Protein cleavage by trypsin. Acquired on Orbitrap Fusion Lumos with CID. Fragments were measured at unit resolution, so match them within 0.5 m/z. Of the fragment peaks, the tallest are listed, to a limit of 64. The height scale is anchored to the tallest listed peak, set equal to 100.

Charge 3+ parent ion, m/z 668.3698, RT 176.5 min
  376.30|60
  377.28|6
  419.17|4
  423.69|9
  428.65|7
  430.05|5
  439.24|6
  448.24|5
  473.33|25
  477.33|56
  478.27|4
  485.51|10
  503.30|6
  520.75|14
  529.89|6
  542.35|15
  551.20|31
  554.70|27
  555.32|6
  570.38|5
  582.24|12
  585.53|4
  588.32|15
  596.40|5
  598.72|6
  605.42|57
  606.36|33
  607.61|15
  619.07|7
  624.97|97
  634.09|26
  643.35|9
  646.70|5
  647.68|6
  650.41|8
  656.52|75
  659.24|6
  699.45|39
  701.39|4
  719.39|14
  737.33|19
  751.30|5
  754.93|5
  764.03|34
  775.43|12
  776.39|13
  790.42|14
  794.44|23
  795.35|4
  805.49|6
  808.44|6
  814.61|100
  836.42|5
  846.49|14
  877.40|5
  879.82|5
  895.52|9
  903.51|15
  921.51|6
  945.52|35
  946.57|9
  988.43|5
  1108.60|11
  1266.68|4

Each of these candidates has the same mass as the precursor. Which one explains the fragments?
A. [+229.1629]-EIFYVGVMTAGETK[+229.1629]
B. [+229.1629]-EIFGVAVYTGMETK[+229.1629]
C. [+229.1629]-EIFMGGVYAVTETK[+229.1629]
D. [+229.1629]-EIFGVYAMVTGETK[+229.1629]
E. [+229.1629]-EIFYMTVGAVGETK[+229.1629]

Choice B ([+229.1629]-EIFGVAVYTGMETK[+229.1629]). b and y ion matches: 4 for A, 14 for B, 9 for C, 6 for D and 4 for E.

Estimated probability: 99%
Fragment matches:
814.61	b13^2
624.97	b10-H2O^2
376.30	y1
605.42	b9^2
477.33	y2
699.45	b11^2
945.52	b7
764.03	b12^2
606.36	y3
554.70	b8^2
634.09	b10^2
473.33	b7^2
794.44	y5
737.33	y4
588.32	y3-H2O
719.39	y4-H2O
520.75	y7-H2O^2
846.49	b6
776.39	y5-H2O
775.43	b5
1108.60	b8
895.52	y6
946.57	b7+i
529.89	y7^2
377.28	y1+i
805.49	b13-H2O^2
596.40	b9-H2O^2
448.24	y6^2
754.93	b12-H2O^2
570.38	y8-H2O^2
877.40	y6-H2O
478.27	y2+i
1266.68	b10
795.35	y5+i